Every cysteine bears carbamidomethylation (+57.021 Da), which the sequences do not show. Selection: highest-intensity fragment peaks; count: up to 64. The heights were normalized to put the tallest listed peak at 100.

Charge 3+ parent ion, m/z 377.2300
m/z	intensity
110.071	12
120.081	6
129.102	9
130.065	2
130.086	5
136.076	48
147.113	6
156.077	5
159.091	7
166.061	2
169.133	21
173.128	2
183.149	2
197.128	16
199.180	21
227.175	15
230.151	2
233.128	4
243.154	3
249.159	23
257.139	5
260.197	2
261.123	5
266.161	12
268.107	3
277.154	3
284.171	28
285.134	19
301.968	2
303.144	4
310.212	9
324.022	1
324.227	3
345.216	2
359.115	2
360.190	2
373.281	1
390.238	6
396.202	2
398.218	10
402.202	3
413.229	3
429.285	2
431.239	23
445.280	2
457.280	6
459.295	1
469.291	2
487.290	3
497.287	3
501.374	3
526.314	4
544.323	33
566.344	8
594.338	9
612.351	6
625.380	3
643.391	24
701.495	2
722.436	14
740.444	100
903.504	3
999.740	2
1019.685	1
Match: ILYPVIFHK, probability 0.99
Elemental formula: C58H88N12O11; Calculated monoisotopic mass: 1128.6696 Da; Cleavages seen: 7 of 8; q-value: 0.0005; Protein: snRNA-activating protein complex subunit 3 (SNAPC3, Q92966); Protein positions: 186-194; Species: Homo sapiens; Observed mass: 1128.668 Da
Peak identities:
- 147.113: y1
- 284.171: y2
- 431.239: y3
- 544.323: y4
- 643.391: y5
- 740.444: y6
- 903.504: y7
- 227.175: b2
- 390.238: b3
- 487.290: b4
- 129.102: y1-H2O
- 130.086: y1-NH3
- 266.161: y2-H2O
- 413.229: y3-H2O
- 526.314: y4-H2O
- 199.180: a2
- 459.295: a4
- 169.133: int(PV-CO)
- 197.128: int(PV)
- 233.128: int(YP-CO)
- 249.159: int(LY-CO)
- 257.139: int(FH-CO)
- 261.123: int(YP)
- 277.154: int(LY)
- 285.134: int(FH)
- 310.212: int(PVI)
- 360.190: int(YPV)
- 398.218: int(IFH)
- 457.280: int(PVIF)
- 497.287: int(VIFH)
- 594.338: int(PVIFH)
- 110.071: H immonium
- 120.081: F immonium
- 136.076: Y immonium

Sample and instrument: The biological source of the sample is Homo sapiens. No protease digestion was performed before the peptides were measured. Spectrometer: Orbitrap Fusion Lumos.